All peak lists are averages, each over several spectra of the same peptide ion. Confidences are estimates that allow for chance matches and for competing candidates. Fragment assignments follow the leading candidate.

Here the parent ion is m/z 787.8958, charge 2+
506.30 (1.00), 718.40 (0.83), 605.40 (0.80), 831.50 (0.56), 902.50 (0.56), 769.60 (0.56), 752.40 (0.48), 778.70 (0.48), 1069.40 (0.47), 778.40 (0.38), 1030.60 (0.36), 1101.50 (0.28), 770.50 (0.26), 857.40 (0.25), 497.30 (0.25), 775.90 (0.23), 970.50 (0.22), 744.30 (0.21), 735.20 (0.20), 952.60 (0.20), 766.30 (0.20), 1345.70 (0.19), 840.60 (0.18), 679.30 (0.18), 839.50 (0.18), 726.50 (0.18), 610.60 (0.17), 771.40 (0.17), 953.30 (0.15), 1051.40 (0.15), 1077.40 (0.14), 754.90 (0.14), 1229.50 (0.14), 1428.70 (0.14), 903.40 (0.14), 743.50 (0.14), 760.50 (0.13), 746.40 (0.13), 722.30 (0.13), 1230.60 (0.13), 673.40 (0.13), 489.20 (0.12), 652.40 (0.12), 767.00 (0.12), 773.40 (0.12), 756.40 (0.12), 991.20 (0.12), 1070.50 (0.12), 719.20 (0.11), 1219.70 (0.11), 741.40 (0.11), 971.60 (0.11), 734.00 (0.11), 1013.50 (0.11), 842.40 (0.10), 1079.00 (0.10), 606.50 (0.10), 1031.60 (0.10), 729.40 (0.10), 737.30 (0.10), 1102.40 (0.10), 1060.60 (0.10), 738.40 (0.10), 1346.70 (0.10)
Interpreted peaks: y4 = 506.30 | y5 = 605.40 | y6 = 718.40 | y7 = 831.50 | y8 = 902.50 | y9 = 1030.60 | y10 = 1101.50 | y12 = 1345.70 | b7 = 744.30 | b8 = 857.40 | b9 = 970.50 | b11 = 1229.50 | b13 = 1428.70 | y4-NH3 = 489.20 | b8-H2O = 839.50 | b6 or y12(2+) = 673.40 | parent-H2O(2+) = 778.70 | y5 13C = 606.50 | y8 13C = 903.40 | b9 13C = 971.60 | y9 13C = 1031.60 | y10 13C = 1102.40 | y12 13C = 1346.70
What it could be:
- TQDEAQALLVC(cam)QAK | firm, 99%
Modified residues: carbamidomethylation on C11
Chemical formula: C65H111N19O24S
Protein: Uncharacterized protein PB7E8.02 (SPBPB7E8.02, Q9C0V4)
Organism: Schizosaccharomyces pombe

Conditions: The biological material was derived from Schizosaccharomyces pombe. Fragmentation was done with CID. Fragment tolerance: 0.5 m/z.